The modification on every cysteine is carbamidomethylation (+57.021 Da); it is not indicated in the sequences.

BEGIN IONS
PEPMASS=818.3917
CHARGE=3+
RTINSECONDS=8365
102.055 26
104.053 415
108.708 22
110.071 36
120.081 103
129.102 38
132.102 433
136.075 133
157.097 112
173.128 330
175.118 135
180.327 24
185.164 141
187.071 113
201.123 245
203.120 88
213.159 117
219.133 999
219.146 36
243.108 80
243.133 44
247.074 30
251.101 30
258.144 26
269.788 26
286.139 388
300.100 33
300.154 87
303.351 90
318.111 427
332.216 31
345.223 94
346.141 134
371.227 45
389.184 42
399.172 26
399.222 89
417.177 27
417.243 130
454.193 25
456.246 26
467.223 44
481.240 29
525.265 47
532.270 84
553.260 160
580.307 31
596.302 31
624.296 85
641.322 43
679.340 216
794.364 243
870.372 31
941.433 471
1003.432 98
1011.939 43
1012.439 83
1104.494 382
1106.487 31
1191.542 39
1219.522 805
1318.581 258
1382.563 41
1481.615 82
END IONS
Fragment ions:
mz,ion
132.102,y1
219.133,y2
332.216,y3
157.097,b2
286.139,b3
399.222,b4
456.246,b5
641.322,b7
1011.939,b18++
201.123,y2-H2O
553.260,b6-NH3
624.296,b7-NH3
1003.432,b10-NH3
129.102,a2
258.144,a3
371.227,a4
243.108,int(GNA)
300.154,int(GEI)
467.223,int(HTEV)
481.240,int(LHTE)
102.055,imm(E)
104.053,imm(M)
110.071,imm(H)
136.075,imm(Y)
1012.439,b18++ 13C
Candidate: VGEIGNAYDTM(ox)DM(ox)LLHTEVISL (confidence 90%)
Mods: oxidation on M11 and oxidation on M13; Mass error: +1.3 ppm; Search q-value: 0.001; Source protein: UPF0033 domain-containing protein (NAMH_1292, B9L5P7); Neutral mass: 2452.153 Da; Order not shown by the fragments: V1-G2, N6-A7, Y8-E18

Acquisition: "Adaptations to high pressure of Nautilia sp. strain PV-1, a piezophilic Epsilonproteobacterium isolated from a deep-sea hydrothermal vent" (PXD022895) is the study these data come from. Organism(s): Nautilia sp. PV-1. Recorded for this sample: strain: PV-1; material: cells; genome: NZ_CP026530. Enzyme used for proteolysis: trypsin. MS used: Q Exactive HF.